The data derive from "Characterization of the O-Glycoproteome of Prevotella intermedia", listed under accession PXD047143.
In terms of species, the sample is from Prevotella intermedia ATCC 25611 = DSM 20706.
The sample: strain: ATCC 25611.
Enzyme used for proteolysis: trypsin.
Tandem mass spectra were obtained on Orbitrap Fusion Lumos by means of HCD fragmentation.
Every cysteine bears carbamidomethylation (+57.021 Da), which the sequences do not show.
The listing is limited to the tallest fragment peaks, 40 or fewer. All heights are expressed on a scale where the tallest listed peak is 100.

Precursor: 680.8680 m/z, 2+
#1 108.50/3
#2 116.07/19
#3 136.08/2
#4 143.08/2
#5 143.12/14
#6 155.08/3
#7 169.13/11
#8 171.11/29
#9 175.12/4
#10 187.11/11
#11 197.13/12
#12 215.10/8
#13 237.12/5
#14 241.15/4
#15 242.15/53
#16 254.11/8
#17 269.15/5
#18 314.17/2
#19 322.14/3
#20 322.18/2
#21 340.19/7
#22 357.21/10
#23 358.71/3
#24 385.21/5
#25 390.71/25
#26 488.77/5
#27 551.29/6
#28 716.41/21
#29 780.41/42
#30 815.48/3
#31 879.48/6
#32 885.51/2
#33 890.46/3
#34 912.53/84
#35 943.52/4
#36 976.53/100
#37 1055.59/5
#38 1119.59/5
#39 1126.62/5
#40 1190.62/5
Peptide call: GIAE[+14.0157]PVPM[+15.9949]TFIR
Estimated confidence: 90%
Other contenders: -
Modified residues: methylation on E4 and oxidation on M8 | Mass error: -0.4 ppm | Matched intensity: 88% | Backbone bonds with an ion: 6 of 11 | Protein: Pyridoxal 5'-phosphate synthase subunit PdxT (pdxT, A0A0S3UJW0) | Protein positions: 126-137 | Measured neutral mass: 1359.721 Da
Identified fragments: y1 (175.12); y6 (780.41); y6^2+ (390.71); y7 (879.48); y8 (976.53); y8^2+ (488.77); y9 (1119.59); y10 (1190.62); b2 (171.11); b3 (242.15); b4 (385.21); y6-CH4SO (716.41); y6-CH4SO^2+ (358.71); y7-CH4SO (815.48); y8-CH4SO (912.53); y9-CH4SO (1055.59); y9-H2O^2+ (551.29); y10-CH4SO (1126.62); a2 (143.12); a4 (357.21); int(PV-CO) (169.13); int(AE[+14.0157]-CO) (187.11); int(PV) (197.13); int(AE[+14.0157]) (215.10); int(E[+14.0157]PV-H2O) (322.18); int(E[+14.0157]PV) (340.19)